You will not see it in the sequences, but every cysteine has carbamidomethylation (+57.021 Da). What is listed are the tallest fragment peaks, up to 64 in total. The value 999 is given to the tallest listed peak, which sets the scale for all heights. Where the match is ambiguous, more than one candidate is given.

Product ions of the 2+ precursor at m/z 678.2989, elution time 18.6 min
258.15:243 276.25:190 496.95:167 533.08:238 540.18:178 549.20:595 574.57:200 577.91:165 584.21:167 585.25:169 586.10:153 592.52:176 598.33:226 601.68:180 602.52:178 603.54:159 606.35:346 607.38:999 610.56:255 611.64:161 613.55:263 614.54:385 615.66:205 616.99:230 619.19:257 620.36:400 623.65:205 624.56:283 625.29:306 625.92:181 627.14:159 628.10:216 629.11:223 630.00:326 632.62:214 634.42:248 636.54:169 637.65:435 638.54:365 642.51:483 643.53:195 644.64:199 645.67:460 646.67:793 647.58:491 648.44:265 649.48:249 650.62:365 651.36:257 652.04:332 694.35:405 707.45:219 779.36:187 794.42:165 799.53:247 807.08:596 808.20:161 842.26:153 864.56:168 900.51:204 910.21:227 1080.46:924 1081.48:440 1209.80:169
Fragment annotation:
276.25 → y2 +EK
549.20 → y5 +SAD
799.53 → y7 +HI
900.51 → y8 +T
574.57 → y10++ +SC
694.35 → b6
1080.46 → b10
258.15 → y2-H2O
540.18 → b5-NH3
1081.48 → b10 13C
Proposed sequence: (pyro)-QPSCTHISADEK
Probability correct: 99%
Theoretical neutral mass: 1354.5823 Da
Precursor error: +0.7 ppm
Matched intensity: 20%
Bond coverage: 6 of 11
Protein: MAX gene-associated protein (MGA, Q8IWI9)
Protein positions: 2379-2390
Taxon: Homo sapiens

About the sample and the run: The sample analysed here came from Homo sapiens. Sample conditions: strain: HEK293 Flp-In T-REx; material: cells; genotype: tetracycline-inducible BirA*-glucocorticoid receptor (wild type GR); treatment: vehicle (ethanol); time: 2 h; temperature: 37 °C (no heat shock); extract: SUMO2/3 immunoprecipitation. Enzyme: trypsin. Measured on LTQ Orbitrap Elite (CID). The fragment scans are low resolution (about ±0.5 m/z).